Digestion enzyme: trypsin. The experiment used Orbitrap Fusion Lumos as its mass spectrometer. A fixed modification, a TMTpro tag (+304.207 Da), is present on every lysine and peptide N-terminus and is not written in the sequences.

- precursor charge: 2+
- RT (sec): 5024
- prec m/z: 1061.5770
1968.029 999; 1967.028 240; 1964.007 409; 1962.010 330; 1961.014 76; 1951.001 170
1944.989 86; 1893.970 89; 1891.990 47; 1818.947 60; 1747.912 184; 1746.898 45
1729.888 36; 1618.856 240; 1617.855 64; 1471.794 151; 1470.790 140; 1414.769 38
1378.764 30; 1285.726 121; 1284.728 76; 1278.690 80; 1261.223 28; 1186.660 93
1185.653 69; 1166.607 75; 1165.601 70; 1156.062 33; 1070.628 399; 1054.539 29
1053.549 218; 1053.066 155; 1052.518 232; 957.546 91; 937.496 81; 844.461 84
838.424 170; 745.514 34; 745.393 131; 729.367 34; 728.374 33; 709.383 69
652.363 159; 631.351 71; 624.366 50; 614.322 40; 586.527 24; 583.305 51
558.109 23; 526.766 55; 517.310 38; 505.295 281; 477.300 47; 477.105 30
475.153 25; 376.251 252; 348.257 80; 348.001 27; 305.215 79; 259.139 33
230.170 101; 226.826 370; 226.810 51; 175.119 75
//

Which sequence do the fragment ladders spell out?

A precursor at m/z 1061.5770 with charge 2+ means a neutral mass of 2121.139 Da.

Start at 19.018 (water plus a proton) and follow the y series from the C-terminus:
y1 175.119: +156.101 = R
y? 517.310: +342.191 = a gap that may be R + W (this step gives no order)
y? 631.351: +114.041 = N
y? 745.393: +114.042 = N
y? 844.461: +99.068 = V
y? 957.546: +113.085 = L/I
y? 1070.628: +113.082 = L/I
y? 1185.653: +115.025 = D
y? 1284.728: +99.075 = V
y? 1470.790: +186.062 = a gap that may be W, or A + D, or E + G (this step gives no order)
y? 1617.855: +147.065 = F
y? 1746.898: +129.043 = E
Step from the last y ion to MH+: 375.25 = A with the terminal +304.21

The b-ion series, read from the N-terminus, with a start of 1.007 (one proton):
b1 376.251: +375.244 = A with the terminal +304.21
b2 505.295: +129.044 = E
b3 652.363: +147.068 = F
b4 709.383: +57.020 = G
b5 838.424: +129.041 = E
b6 937.496: +99.072 = V
b7 1052.518: +115.022 = D
b8 1165.601: +113.083 = L/I
b9 1278.690: +113.089 = L/I

The steps fix AEFGEVDLLVNN{342.191}R, where a mass stands for residues that they leave open. Mass does not tell L from I, so L stands for either.

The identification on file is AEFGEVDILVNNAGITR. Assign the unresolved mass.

Gap 342.191 -> AGIT (342.190)
Total: 2121.139 Da calculated, 2121.139 Da from the precursor.

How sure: 99%
Assignments: 1070.628 = y10 | 505.295 = b2 | 376.251 = b1 | 1052.518 = b7 | 838.424 = b5 | 652.363 = b3 | 1053.066 = p-NH3++ | 1471.794 = y14 isotope | 1470.790 = y14 | 745.393 = y7 | 1186.660 = y11 isotope | 957.546 = y9 | 844.461 = y8 | 937.496 = b6 | 348.257 = a1 | 1278.690 = b9 | 305.215 = intact tag | 1284.728 = y12 | 1166.607 = b8 isotope | 175.119 = y1 | 631.351 = y6 | 1165.601 = b8 | 1185.653 = y11 | 709.383 = b4 | 1617.855 = y15 | 624.366 = a3 | 477.300 = a2 | 1746.898 = y16 | 614.322 = y6-NH3 | 517.310 = y5 | 1729.888 = y16-NH3 | 259.139 = y2-NH3 | 728.374 = y7-NH3